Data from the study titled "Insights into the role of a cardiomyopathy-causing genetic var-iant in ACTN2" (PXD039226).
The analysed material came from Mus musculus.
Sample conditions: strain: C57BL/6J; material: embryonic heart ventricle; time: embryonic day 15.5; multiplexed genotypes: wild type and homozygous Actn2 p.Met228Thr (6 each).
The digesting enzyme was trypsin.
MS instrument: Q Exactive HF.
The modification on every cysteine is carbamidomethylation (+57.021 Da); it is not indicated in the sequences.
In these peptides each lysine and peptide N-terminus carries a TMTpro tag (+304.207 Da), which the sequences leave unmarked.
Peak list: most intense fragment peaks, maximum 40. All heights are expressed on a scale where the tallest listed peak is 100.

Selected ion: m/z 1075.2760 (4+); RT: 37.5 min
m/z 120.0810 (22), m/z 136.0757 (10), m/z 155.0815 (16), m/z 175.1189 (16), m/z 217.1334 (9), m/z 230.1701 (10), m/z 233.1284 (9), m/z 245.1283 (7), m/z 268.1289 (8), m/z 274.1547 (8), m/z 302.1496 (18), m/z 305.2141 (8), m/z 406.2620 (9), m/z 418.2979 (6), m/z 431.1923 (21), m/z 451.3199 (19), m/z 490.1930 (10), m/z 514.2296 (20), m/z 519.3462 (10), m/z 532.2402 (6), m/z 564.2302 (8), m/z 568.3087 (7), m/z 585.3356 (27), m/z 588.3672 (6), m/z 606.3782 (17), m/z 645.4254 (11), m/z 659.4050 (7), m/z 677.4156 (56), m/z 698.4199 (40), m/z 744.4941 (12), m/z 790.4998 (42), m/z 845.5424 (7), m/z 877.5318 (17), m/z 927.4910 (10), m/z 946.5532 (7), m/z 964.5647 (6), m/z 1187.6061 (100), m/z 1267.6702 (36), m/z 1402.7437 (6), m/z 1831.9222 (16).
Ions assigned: 175.1189 -> y1, 585.3356 -> y5, 698.4199 -> y6, 927.4910 -> y8, 1187.6061 -> y10, 1831.9222 -> y16, 406.2620 -> b1, 519.3462 -> b2, 606.3782 -> b3, 677.4156 -> b4, 790.4998 -> b5, 877.5318 -> b6, 964.5647 -> b7, 1267.6702 -> b10, 568.3087 -> y5-NH3, 588.3672 -> b3-H2O, 659.4050 -> b4-H2O, 946.5532 -> b7-H2O, 155.0815 -> int GP, 217.1334 -> int PF-CO, 245.1283 -> int PF, 302.1496 -> int FGP, 431.1923 -> int PGFE, 490.1930 -> int PYND, 532.2402 -> int PGFET, 564.2302 -> int PTSYD, 120.0810 -> F immonium, 136.0757 -> Y immonium, 305.2141 -> intact tag
Likeliest peptide: TLSAISSSTDPTSYDGFGPFMPGFETIPYNDLPALER
Confidence: 0.90
Modified residues: only the fixed ones
Theoretical neutral mass: 4297.0738 Da
Error: +0.3 ppm
Share of listed intensity explained: 83%
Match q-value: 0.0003
Protein match: Ornithine aminotransferase, mitochondrial (Oat, P29758)
Organism: Mus musculus
Measured neutral mass: 4297.075 Da